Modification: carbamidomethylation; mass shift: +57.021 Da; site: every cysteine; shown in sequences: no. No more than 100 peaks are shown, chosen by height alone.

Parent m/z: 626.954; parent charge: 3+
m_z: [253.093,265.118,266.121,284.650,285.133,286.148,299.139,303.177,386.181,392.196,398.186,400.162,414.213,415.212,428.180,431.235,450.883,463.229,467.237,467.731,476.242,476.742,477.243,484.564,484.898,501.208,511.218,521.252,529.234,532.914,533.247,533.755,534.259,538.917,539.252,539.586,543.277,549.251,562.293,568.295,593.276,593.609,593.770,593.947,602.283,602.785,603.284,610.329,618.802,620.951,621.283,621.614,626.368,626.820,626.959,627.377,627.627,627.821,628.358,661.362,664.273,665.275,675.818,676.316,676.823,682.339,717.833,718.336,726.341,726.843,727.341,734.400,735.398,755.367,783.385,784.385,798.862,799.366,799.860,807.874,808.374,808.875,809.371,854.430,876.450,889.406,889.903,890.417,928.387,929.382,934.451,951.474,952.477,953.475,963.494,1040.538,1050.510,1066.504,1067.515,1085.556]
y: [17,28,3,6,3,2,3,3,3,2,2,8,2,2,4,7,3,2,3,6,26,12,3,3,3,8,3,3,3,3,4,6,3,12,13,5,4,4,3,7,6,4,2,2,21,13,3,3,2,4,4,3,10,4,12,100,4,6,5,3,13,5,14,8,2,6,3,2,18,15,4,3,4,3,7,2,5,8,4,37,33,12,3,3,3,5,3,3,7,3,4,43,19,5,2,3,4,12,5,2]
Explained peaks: 303.177 y2+; 431.235 y3+; 568.295 y4+; 284.650 y4++; 682.339 y5+; 783.385 y6+; 392.196 y6++; 854.430 y7+; 951.474 y8+; 476.242 y8++; 1066.504 y9+; 533.755 y9++; 602.283 y10++; 675.818 y11++; 726.341 y12++; 484.564 y12+++; 807.874 y13++; 538.917 y13+++; 889.406 y14++; 265.118 b2+; 428.180 b3+; 529.234 b4+; 928.387 b7+; 286.148 y2-NH3+; 414.213 y3-NH3+; 934.451 y8-NH3+; 467.237 y8-H2O++; 467.731 y8-NH3++; 593.276 y10-H2O++; 593.770 y10-NH3++; 717.833 y12-NH3++; 798.862 y13-H2O++; 799.366 y13-NH3++; 511.218 b4-H2O+; 620.951 precursor-H2O+++; 626.959 precursor+++; 253.093 internal-HD; 285.133 internal-FH; 386.181 internal-TFH; 400.162 internal-FHD; 501.208 internal-TFHD; 266.121 b2+ 13C; 476.742 y8++ 13C; 477.243 y8++ 13C2; 484.898 y12+++ 13C; 534.259 y9++ 13C; 539.252 y13+++ 13C; 539.586 y13+++ 13C2; 602.785 y10++ 13C; 603.284 y10++ 13C2; 621.283 precursor-H2O+++ 13C; 621.614 precursor-H2O+++ 13C2; 676.316 y11++ 13C; 676.823 y11++ 13C2; 718.336 y12-NH3++ 13C; 726.843 y12++ 13C; 727.341 y12++ 13C2; 784.385 y6+ 13C; 799.860 y13-NH3++ 13C; 808.374 y13++ 13C; 808.875 y13++ 13C2; 809.371 y13++ 13C3; 889.903 y14++ 13C; 952.477 y8+ 13C; 953.475 y8+ 13C2; 1067.515 y9+ 13C
ID: TYYTFHDPATNHQQR
Chance of being right: 99%
Chemical formula: C83H115N25O26
Cleavages seen: 13 of 14
Residues whose order the peaks leave open: Q14-R15

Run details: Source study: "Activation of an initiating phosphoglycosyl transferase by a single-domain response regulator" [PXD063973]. In terms of species, the sample is from Myxococcus xanthus DK 1622. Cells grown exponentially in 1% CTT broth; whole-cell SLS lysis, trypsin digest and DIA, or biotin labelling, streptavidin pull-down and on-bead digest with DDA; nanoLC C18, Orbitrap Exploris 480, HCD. Recorded for this sample: strain: DK1622 background; material: cells. Proteins were cut into peptides with trypsin. Mass spectrometer: Orbitrap Exploris 480. Fragmentation method: HCD.